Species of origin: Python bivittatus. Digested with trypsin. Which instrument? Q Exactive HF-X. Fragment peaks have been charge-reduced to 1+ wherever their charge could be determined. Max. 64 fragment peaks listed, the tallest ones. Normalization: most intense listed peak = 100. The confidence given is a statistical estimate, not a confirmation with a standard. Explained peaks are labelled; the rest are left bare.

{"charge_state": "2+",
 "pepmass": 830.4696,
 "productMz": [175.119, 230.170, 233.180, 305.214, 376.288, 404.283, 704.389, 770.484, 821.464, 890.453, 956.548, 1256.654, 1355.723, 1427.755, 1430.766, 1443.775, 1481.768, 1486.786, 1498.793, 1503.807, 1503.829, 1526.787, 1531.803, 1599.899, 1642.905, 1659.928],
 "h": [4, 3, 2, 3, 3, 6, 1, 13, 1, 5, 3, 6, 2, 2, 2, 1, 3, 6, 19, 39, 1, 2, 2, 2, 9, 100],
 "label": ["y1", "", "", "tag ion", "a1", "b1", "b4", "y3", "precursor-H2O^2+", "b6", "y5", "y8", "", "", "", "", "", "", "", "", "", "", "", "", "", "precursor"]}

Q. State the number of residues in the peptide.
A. Length: 9 residues.

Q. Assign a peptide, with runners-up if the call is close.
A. (tmtpro)-VGNEADK(tmtpro)YR
P(correct): 0.99